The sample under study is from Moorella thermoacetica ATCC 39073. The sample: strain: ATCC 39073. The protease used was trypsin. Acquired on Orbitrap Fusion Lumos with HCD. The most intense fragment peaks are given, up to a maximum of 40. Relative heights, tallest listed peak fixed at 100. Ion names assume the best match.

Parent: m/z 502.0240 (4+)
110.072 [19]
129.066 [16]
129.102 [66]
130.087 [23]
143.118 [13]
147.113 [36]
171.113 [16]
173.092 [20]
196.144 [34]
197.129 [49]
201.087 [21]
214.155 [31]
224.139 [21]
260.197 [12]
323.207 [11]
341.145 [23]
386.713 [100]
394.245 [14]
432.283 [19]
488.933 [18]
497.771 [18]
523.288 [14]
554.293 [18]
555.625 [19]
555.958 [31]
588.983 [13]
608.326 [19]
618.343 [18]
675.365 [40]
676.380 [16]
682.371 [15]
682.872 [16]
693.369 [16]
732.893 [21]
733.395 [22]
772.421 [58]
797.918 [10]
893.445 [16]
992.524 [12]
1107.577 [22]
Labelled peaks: 147.113 is y1, 260.197 is y2, 432.283 is y4, 618.343 is y6, 675.365 is y7, 772.421 is y8, 386.713 is y8²⁺, 1107.577 is y11, 554.293 is y11²⁺, 682.371 is y14²⁺, 732.893 is y15²⁺, 488.933 is y15³⁺, 555.625 is y17³⁺, 129.102 is y1-H2O, 130.087 is y1-NH3, 992.524 is y10-H2O, 224.139 is b2-H2O, 323.207 is b3-H2O, 394.245 is b4-H2O, 523.288 is b5-H2O, 608.326 is b12-H2O²⁺, 214.155 is a2, 497.771 is parent-NH3⁴⁺, 129.066 is internal GA, 143.118 is internal VA-CO, 171.113 is internal VA, 173.092 is internal TA, 201.087 is internal AE, 341.145 is internal PGAD, 110.072 is imm H, 555.958 is y17³⁺ isotope, 682.872 is y14²⁺ isotope, 733.395 is y15²⁺ isotope
Best candidate: QIVAETGAKPTHPGADTALK - 99%
Molecular formula: C87H145N25O29
Theoretical neutral mass: 2004.0640 Da
Precursor mass error: +1.4 ppm
Bonds covered: 10 of 19
Order taken from the database: Q1-V3, A4-E5, G7-K9, P10-H12, A15-D16, T17-A18